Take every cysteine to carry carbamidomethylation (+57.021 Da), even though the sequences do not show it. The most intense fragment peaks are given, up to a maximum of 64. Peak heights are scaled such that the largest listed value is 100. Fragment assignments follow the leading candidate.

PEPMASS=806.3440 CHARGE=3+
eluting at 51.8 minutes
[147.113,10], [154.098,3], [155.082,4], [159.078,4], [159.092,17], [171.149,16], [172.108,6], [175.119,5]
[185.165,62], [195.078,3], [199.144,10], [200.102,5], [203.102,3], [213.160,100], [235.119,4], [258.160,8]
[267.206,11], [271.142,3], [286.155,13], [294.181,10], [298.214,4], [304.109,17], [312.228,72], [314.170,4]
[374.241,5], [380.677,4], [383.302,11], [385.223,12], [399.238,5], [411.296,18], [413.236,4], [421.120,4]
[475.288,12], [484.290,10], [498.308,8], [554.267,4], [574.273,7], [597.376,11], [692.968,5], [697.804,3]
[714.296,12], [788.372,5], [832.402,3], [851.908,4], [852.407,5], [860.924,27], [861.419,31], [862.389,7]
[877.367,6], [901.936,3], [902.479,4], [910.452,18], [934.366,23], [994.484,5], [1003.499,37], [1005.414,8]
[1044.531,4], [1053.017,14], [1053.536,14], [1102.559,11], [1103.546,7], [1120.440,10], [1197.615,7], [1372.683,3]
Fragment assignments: y7 934.37, imm(W) 159.09, y5 714.30, y9 1120.44, y1 147.11, y2 294.18, y8 1005.41, b6-H2O 574.27, b8-NH3 862.39, y6 877.37, a2 172.11, b2 200.10, y4 554.27, b7-H2O 2+ 380.68, b13-H2O 2+ 697.80, b3 271.14
Likeliest peptide: QAASPHWTTSTEDAGYCMEFK - 0.99
Modified residues: only the fixed ones
Chemical formula: C104H149N27O36S2
Error: +0.1 ppm
Explained intensity: 17%
Backbone bonds with an ion: 10 of 20
Protein match: Somatomedin-B and thrombospondin type-1 domain-containing protein (SBSPON, Q32L50)
Neutral mass: 2416.010 Da
Stretches of unproven order: Q1-A2, S4-E12, M18-E19

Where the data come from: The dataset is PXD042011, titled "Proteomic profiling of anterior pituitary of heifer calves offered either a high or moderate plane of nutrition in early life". The sample analysed here came from Bos taurus. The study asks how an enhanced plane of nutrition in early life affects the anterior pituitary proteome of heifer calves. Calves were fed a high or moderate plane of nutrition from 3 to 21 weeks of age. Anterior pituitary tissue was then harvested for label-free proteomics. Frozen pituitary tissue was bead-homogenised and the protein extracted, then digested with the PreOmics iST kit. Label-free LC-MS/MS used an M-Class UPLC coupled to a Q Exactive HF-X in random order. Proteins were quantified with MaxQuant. Sample details: material: anterior pituitary; treatment: high plane of nutrition; time: 21 weeks of age. Enzyme used for proteolysis: trypsin. The peptide ions were fragmented by HCD.